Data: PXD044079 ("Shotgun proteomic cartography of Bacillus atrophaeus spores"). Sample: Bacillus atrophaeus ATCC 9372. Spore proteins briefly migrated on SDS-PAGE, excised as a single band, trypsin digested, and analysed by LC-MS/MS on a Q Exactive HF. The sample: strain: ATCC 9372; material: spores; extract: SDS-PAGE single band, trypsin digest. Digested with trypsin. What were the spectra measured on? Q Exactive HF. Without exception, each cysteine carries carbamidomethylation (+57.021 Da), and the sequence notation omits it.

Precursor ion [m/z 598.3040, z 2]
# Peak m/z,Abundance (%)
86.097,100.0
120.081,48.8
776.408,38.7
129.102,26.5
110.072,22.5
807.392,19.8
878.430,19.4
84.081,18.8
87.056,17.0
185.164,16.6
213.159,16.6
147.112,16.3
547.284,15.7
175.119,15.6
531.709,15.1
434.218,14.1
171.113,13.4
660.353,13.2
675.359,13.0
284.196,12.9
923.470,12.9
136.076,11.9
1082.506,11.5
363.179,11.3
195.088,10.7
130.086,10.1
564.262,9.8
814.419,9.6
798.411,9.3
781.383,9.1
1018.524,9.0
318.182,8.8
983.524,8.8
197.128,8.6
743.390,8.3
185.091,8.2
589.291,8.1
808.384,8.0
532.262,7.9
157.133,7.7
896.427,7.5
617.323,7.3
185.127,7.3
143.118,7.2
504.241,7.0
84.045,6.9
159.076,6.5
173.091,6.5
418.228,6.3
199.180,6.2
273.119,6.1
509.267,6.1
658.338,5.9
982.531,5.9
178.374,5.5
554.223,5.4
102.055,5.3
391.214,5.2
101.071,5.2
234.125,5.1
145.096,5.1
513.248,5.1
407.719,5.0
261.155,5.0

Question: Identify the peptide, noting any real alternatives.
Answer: IGFAM[+15.9949]IEAAEK
ID confidence: confident
Alternatives: none

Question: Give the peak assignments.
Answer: imm. E-H2O at 84.045; imm. K-NH3 at 84.081; imm. L/I at 86.097; imm. E at 102.055; imm. F at 120.081; y1-H2O at 129.102; y1-NH3 at 130.086; a2 at 143.118; y1 at 147.112; b2 at 171.113; b3 at 318.182; y4 at 418.228; y9-H2O++ at 504.241; y9++ at 513.248; precursor-H2O++ at 589.291; y6 at 660.353; y7-CH4SO at 743.390; y7 at 807.392; y8 at 878.430; y10-CH4SO at 1018.524; y10 at 1082.506

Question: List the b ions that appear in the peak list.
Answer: b2 and b3.

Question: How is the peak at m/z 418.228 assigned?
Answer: The ion at m/z 418.228 is y4, corresponding to the last 4 residues (AAEK), charge 1+.

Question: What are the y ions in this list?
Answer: y1, y4, y6, y7, y8, y9 and y10.

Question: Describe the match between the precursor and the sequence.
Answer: theoretical_mz=598.3050; error=-1.7 ppm.